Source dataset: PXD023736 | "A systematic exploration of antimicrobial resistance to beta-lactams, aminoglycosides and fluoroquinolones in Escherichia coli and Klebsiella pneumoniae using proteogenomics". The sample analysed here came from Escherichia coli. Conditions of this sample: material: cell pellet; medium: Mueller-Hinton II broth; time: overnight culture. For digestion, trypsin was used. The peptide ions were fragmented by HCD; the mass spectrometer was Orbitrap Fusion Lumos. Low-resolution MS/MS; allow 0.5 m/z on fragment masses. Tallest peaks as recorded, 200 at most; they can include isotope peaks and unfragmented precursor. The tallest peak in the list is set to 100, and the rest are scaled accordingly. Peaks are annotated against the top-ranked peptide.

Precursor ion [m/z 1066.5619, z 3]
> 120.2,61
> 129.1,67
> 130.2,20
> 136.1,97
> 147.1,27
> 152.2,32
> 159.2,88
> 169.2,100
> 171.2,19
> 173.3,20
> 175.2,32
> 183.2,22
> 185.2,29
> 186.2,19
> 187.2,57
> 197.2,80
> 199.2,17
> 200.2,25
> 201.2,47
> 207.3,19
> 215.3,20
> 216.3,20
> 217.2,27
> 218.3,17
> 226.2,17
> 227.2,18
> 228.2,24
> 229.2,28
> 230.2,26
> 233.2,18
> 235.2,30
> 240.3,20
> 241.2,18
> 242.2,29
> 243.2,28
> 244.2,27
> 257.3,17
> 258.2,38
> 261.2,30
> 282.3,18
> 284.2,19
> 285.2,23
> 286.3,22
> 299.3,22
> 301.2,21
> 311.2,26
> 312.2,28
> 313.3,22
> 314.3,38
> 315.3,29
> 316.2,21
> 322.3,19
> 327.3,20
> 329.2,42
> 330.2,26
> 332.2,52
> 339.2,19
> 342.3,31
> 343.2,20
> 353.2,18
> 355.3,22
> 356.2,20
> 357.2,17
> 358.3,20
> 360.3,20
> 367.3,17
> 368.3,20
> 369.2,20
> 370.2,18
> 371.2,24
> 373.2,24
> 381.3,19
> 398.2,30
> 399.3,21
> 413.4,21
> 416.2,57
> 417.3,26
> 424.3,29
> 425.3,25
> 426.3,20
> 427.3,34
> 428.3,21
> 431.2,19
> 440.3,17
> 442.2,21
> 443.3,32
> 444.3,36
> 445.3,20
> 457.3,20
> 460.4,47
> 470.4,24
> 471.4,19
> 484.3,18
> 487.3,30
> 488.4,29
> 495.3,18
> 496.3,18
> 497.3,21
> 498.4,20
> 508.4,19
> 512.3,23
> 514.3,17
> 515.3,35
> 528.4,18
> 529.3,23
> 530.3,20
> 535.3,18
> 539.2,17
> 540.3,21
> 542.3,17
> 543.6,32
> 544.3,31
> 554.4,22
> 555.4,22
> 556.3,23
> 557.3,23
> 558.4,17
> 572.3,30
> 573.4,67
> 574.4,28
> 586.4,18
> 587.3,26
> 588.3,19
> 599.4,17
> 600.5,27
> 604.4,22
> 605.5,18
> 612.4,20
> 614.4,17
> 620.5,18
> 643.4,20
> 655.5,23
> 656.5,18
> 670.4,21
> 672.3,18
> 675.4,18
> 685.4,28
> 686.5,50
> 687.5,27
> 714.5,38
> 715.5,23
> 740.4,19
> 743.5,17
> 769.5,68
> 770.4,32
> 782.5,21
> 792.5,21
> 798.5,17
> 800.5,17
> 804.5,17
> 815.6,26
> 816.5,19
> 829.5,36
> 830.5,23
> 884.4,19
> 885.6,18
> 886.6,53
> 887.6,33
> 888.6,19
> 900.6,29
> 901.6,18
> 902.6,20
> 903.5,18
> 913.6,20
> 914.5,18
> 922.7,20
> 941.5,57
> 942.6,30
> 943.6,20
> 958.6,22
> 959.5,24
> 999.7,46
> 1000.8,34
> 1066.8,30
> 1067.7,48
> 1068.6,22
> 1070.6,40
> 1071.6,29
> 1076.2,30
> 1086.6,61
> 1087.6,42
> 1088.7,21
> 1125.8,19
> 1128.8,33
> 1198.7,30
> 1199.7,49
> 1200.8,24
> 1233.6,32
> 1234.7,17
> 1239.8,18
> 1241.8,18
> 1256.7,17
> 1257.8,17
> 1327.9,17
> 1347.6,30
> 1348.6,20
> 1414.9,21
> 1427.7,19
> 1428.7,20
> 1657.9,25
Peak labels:
147.1	y_1
332.2	y_3
460.4	y_4
573.4	y_5
686.5	y_6
815.6	y_7
886.6	y_8
999.7	y_9
1128.8	y_10
1327.9	y_12
1414.9	y_13
1657.9	y_16
187.2	b_2
301.2	b_3
416.2	b_4
515.3	b_5
643.4	b_6
322.3	b_6^2
714.5	b_7
958.6	b_9
1086.6	b_10
1199.7	b_11
600.5	b_11^2
1427.7	b_13
129.1	y_1-18
200.2	y_2-18
314.3	y_3-18
798.5	y_7-17
1239.8	y_11-17
169.2	b_2-18
284.2	b_3-17
398.2	b_4-18
497.3	b_5-18
941.5	b_9-17
159.2	a_2
829.5	b_8 or y_16^2
1256.7	y_11 or b_24^2
574.4	y_5 13C
687.5	y_6 13C
887.6	y_8 13C
942.6	b_9-17 13C
1000.8	y_9 13C
1087.6	b_10 13C
1200.8	b_11 13C
1428.7	b_13 13C
Possible peptides: {"SVNDVKADEQILDIGDASAQELAEILKNAK": "99%"}
Molecular formula: C136H229N37O51
Theoretical neutral mass: 3196.6463 Da
Intensity explained: 31%
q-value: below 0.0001
Source protein: Phosphoglycerate kinase (pgk, Q8XD03)
Protein positions: 273-302
Observed mass: 3196.664 Da
Stretches of unproven order: S1-V2, D8-E9, L12-D13, G15-A17, A19-Q20, N28-A29